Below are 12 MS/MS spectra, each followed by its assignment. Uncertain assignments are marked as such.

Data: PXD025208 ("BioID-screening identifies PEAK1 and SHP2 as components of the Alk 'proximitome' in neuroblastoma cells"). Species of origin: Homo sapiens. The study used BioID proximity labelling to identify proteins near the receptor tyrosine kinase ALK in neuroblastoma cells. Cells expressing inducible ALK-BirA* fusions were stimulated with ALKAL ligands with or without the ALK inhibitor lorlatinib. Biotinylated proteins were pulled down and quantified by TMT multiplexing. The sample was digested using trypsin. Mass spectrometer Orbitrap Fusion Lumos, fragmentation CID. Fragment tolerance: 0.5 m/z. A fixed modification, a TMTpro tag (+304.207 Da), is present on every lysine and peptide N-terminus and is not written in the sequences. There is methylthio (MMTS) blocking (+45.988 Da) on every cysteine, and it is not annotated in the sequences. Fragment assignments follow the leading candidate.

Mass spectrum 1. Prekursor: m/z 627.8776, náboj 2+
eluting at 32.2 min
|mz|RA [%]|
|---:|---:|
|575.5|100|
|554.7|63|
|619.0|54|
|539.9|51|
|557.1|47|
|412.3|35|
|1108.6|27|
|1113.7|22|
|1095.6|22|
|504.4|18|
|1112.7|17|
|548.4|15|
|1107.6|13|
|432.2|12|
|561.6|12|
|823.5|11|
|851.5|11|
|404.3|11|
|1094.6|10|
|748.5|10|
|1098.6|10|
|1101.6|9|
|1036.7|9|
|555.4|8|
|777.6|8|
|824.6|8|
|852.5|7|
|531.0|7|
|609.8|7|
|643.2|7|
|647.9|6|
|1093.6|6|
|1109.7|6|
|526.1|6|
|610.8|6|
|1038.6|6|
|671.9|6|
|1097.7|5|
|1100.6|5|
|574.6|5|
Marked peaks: no assignments
Top hit: unidentified
Observed mass: 1253.741 Da

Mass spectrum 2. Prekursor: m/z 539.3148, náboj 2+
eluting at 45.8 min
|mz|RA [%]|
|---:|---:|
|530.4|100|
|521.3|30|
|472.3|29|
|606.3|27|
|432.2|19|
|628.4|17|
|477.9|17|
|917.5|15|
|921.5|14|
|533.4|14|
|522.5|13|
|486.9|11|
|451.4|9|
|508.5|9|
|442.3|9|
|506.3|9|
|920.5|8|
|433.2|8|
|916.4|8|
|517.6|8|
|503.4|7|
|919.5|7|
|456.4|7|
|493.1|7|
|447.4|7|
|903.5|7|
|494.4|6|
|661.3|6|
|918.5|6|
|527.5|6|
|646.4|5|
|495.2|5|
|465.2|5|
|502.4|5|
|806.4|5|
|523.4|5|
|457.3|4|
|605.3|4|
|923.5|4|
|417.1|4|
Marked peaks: no assignments
Top hit: unknown
Observed mass: 1076.615 Da

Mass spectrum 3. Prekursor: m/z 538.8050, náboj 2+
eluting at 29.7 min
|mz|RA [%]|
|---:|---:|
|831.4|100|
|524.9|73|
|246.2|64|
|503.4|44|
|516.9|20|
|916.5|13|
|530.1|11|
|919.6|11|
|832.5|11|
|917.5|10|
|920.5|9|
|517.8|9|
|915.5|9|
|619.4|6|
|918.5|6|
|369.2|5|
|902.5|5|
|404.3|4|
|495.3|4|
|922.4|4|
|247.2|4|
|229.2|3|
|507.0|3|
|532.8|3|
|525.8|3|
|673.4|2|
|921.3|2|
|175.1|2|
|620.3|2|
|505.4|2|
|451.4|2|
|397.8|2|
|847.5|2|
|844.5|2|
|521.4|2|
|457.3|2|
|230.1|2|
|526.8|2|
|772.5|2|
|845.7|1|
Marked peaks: no assignments
Top hit: no confident match
Observed mass: 1075.595 Da

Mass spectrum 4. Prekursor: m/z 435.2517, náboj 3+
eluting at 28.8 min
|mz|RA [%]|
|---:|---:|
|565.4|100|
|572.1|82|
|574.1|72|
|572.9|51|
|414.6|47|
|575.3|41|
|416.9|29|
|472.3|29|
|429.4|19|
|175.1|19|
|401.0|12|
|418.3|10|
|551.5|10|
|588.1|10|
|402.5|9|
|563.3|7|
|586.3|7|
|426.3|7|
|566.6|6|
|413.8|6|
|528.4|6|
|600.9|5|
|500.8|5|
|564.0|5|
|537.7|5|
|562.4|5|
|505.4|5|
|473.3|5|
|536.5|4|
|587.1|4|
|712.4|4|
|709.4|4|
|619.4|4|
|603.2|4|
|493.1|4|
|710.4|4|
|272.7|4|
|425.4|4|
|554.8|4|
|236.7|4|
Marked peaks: no assignments
Top hit: not identified
Observed mass: 1302.733 Da

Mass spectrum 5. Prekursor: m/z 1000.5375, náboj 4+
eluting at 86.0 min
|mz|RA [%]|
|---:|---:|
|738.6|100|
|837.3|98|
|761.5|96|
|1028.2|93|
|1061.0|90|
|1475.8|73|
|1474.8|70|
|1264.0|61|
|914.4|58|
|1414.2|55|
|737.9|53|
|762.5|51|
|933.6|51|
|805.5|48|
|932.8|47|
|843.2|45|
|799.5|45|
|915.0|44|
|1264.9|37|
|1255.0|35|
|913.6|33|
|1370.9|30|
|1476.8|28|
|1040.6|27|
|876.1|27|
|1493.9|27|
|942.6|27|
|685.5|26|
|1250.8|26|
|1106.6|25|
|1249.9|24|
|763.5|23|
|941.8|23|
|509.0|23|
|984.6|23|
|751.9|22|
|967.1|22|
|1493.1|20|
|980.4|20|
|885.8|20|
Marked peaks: no assignments
Top hit: unidentified
Observed mass: 3998.121 Da

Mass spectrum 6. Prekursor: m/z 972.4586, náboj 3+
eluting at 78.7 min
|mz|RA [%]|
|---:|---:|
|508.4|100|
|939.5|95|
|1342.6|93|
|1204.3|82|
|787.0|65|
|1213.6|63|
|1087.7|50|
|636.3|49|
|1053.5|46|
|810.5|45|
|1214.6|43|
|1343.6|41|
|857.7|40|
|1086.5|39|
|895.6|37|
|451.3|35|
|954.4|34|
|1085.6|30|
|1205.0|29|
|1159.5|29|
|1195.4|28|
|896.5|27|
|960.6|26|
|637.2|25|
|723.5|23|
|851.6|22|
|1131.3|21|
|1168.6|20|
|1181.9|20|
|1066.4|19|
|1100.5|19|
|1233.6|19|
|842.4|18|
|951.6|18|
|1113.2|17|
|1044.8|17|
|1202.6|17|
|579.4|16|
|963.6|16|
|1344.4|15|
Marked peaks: no assignments
Top hit: no reliable match
Observed mass: 2914.354 Da

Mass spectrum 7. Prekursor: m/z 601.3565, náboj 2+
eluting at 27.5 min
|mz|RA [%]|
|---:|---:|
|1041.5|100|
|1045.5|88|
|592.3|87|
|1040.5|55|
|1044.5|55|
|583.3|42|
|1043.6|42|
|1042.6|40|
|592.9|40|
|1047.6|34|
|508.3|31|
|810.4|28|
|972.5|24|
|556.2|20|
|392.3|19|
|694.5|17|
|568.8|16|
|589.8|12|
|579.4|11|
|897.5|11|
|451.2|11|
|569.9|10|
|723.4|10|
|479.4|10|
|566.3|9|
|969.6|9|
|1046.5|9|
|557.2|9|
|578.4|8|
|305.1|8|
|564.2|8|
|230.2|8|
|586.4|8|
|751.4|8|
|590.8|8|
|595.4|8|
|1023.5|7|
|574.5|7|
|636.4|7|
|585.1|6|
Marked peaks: no assignments
Top hit: not identified
Observed mass: 1200.698 Da

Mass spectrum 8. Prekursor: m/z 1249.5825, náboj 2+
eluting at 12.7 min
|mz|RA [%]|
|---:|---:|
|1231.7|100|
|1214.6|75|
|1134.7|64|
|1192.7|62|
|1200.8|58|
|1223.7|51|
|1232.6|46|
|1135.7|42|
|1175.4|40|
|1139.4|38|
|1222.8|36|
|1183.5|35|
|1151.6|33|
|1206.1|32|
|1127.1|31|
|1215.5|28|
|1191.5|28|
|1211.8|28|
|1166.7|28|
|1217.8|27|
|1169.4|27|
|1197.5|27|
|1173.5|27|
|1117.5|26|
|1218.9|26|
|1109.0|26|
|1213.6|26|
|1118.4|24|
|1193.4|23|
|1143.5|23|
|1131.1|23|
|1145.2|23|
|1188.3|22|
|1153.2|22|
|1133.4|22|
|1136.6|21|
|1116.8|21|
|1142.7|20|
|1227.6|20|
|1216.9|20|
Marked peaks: no assignments
Top hit: none found
Observed mass: 2497.150 Da

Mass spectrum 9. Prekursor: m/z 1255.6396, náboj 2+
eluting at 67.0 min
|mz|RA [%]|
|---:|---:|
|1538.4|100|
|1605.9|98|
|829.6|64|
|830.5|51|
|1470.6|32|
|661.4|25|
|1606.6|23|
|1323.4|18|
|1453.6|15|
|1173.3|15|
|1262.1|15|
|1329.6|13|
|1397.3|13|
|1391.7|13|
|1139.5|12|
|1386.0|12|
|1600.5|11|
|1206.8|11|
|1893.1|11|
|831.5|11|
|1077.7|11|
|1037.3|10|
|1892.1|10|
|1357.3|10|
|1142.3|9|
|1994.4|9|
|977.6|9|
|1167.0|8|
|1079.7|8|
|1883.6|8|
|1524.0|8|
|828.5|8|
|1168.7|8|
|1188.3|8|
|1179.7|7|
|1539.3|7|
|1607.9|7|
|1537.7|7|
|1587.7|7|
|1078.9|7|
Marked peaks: no assignments
Top hit: no confident match
Observed mass: 2509.265 Da

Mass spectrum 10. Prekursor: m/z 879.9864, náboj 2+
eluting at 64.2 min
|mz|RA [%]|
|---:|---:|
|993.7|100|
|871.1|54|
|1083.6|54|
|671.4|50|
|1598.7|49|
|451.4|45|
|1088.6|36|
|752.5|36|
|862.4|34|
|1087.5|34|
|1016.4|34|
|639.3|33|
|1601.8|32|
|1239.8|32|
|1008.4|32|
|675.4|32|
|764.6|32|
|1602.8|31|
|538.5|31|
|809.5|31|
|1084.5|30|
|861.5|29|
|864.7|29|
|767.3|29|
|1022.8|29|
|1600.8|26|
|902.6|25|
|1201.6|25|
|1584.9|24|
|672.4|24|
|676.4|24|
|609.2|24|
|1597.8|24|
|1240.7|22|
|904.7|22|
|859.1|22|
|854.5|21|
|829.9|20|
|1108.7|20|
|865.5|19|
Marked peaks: no assignments
Top hit: unassigned
Observed mass: 1757.958 Da

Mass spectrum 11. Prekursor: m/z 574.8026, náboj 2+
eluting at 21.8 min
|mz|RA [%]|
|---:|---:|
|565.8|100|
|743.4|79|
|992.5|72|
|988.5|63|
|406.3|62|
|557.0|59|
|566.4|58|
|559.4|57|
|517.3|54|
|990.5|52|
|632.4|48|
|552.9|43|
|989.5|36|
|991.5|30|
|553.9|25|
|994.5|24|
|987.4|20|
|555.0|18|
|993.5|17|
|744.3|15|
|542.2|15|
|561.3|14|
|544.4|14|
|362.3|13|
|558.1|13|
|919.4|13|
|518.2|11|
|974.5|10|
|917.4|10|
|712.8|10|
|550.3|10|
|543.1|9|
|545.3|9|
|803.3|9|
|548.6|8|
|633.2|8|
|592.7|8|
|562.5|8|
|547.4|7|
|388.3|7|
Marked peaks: 517.3 y5 | 743.4 y7 | 406.3 b1 | 632.4 b3 | 803.3 b5 | 917.4 b6 | 974.5 b7 | 565.8 precursor-H2O^2 | 518.2 y5 iso1 | 633.2 b3 iso1 | 744.3 y7 iso1
Top hit: TPEGNNGR
Confidence: 80%
Observed mass: 1147.591 Da

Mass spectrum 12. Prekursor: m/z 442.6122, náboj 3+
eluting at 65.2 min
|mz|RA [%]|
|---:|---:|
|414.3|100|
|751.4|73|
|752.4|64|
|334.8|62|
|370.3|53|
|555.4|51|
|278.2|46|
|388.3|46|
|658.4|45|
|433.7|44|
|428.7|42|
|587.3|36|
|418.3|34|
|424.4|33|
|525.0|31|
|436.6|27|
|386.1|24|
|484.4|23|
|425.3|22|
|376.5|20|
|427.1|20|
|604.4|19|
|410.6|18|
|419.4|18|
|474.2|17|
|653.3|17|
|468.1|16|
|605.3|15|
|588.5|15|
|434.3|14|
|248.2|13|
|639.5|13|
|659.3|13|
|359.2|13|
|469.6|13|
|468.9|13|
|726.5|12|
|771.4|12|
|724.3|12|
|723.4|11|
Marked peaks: 359.2 y3 | 474.2 y4 | 587.3 y5 | 658.4 y6 | 771.4 y7 | 386.1 y7^2 | 418.3 b1 | 555.4 b2 | 278.2 b2^2 | 334.8 b3^2 | 370.3 b4^2 | 427.1 b5^2 | 484.4 b6^2 | 436.6 precursor-H2O^3 | 588.5 y5 iso1 | 659.3 y6 iso1
Top hit: LHLALDIAR
Confidence: 90%
Explained intensity: 42%; Backbone bonds with an ion: 6 of 8; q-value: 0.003; Protein match: Dual specificity testis-specific protein kinase 1 (TESK1, Q15569); Observed mass: 1324.815 Da